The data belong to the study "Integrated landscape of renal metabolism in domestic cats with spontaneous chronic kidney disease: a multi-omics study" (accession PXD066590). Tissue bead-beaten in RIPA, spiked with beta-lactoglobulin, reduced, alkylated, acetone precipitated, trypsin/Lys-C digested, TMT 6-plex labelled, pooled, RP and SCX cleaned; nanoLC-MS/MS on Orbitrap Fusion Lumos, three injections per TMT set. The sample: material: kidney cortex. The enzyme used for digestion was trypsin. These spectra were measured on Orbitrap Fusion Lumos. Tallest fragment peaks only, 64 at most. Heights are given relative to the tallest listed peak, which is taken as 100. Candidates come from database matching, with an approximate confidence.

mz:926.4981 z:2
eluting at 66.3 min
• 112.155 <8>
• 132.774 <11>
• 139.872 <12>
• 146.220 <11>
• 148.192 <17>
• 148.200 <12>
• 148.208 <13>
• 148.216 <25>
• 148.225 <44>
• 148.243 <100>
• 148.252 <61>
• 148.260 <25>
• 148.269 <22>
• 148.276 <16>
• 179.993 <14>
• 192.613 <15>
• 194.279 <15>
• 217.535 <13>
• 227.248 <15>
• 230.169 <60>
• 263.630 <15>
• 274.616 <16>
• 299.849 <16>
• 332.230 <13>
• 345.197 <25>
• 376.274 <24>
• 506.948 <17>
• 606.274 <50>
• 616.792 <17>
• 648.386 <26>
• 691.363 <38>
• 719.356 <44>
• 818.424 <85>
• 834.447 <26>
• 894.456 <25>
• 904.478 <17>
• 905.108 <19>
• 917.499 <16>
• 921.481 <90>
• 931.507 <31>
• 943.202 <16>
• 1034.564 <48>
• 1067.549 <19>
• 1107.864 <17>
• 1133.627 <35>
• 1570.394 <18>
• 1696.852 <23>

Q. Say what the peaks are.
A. 376.274 [y1], 648.386 [y5], 834.447 [y7], 921.481 [y8], 1034.564 [y9], 1133.627 [y10], 345.197 [b1], 606.274 [b3], 719.356 [b4], 818.424 [b5], 931.507 [b6], 691.363 [a4], 230.169 [whole tag]

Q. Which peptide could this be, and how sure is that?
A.
* [TMT6plex]-DTC[Carbamidomethyl]IVISGESGAGK[TMT6plex] (secure, 99%)

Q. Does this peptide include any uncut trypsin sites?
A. None present.